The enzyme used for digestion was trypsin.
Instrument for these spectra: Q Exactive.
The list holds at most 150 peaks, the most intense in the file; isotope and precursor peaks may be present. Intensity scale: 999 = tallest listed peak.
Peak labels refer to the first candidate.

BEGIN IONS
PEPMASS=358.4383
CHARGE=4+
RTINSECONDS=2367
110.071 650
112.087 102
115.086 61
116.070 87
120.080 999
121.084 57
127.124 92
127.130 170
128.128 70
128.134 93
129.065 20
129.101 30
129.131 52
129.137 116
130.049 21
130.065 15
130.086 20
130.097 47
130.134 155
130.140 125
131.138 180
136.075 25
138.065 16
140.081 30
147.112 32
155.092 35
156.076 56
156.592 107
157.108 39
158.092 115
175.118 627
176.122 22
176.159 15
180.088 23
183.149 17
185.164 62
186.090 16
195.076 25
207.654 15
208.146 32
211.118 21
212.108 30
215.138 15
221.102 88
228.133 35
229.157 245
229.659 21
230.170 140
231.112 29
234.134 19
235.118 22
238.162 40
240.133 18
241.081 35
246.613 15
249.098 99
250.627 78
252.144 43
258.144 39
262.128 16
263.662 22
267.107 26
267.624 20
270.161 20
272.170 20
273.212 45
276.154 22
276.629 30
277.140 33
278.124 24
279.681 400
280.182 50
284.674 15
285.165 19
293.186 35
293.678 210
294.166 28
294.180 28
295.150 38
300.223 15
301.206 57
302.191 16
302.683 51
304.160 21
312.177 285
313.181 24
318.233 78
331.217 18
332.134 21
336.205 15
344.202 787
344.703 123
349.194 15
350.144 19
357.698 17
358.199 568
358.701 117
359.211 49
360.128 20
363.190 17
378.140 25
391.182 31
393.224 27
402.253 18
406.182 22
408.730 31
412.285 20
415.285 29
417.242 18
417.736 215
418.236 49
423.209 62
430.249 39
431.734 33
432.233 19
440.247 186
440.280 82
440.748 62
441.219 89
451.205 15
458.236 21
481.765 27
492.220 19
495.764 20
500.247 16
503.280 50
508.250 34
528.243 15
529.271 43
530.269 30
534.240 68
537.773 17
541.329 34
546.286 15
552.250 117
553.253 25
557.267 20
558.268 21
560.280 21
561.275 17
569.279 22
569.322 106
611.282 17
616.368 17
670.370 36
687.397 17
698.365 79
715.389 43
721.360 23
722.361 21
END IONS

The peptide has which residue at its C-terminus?
Arginine (R)

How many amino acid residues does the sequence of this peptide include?
Residues: 9.

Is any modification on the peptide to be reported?
The answer is yes: a TMT 6/10/11-plex tag on the N-terminus.

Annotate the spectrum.
y1+ (175.118) | y2+ (312.177) | y2++ (156.592) | y3+ (441.219) | y4+ (569.279) | b1+ (301.206) | b2++ (229.157) | b3++ (293.678) | b4+ (715.389) | b5++ (431.734) | b6++ (495.764) | b7++ (560.280) | y1-H2O+ (157.108) | y1-NH3+ (158.092) | y2-H2O+ (294.166) | y2-NH3+ (295.150) | y3-H2O+ (423.209) | y3-H2O++ (212.108) | y4-NH3+ (552.250) | y4-NH3++ (276.629) | b2-NH3+ (440.280) | b3-NH3+ (569.322) | b3-H2O++ (284.674) | b3-NH3++ (285.165) | b4-NH3+ (698.365) | b4-H2O++ (349.194) | a1+ (273.212) | a4+ (687.397) | internal EH-H2O (249.098) | internal EH (267.107) | imm. H (110.071) | imm. R-NH3 (112.087) | imm. F (120.080) | tag ion (230.170) | tag reporter (127.124) | tag reporter (127.130) | tag reporter (128.128) | tag reporter (128.134) | tag reporter (129.131) | tag reporter (129.137) | tag reporter (130.134) | tag reporter (130.140) | tag reporter (131.138) | imm. F M+1 (121.084) | y1+ M+1 (176.122) | b2++ M+1 (229.659) | b3++ M+1 (294.180) | y2+ M+1 (313.181) | b5++ M+1 (432.233) | y4-NH3+ M+1 (553.253)

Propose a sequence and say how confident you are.
  [TMT6plex]-AREEFQEHR, probability 99%

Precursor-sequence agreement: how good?
Using the theoretical m/z of 358.4389, one obtains an error of -1.7 ppm.

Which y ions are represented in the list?
y1, y2, y3 and y4.

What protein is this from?
tRNA (adenine(58)-N(1))-methyltransferase catalytic subunit TRMT61A (TRMT61A, Q96FX7), residues 144 to 152.

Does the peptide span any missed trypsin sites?
Missed cleavages: 1; C-terminal to R2.